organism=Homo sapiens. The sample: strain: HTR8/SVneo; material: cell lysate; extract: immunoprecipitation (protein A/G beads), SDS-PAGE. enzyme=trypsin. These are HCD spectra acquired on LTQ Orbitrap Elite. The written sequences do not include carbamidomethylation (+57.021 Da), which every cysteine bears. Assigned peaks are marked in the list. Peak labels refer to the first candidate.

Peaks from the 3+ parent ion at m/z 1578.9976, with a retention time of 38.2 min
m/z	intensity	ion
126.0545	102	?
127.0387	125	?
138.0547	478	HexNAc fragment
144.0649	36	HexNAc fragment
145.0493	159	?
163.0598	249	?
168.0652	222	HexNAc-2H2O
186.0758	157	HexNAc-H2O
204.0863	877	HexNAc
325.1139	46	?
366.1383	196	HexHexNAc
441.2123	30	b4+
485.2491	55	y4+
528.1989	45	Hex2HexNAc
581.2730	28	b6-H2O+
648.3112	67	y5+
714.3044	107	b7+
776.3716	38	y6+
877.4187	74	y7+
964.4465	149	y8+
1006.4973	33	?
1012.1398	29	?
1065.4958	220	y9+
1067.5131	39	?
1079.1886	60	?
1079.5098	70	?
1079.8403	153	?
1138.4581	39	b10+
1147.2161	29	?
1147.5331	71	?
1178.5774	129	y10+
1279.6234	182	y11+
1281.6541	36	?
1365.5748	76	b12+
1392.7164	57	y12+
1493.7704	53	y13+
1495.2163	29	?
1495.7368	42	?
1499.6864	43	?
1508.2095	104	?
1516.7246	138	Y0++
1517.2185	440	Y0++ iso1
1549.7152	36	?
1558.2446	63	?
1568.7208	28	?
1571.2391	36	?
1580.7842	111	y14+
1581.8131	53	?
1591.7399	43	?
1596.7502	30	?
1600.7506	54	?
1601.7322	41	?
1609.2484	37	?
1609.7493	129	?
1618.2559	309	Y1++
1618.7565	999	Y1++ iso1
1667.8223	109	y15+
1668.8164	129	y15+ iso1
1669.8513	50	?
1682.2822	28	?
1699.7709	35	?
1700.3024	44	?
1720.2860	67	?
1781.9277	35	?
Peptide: TPQNSADCTYN[Glycan:HexNAc2Hex8]LSSTLTLTSTQYNSHK
Probability: 0.90
Runners-up: none close
Molecular formula: C190H304N38O99S | Calculated monoisotopic mass: 4733.9642 Da | Error: +1.4 ppm | Intensity explained: 71% | Bond coverage: 15 of 26 | Neutral mass: 4733.971 Da | Order not shown by the fragments: T1-N4, S5-D7, C8-Y10, N11-L12, N24-K27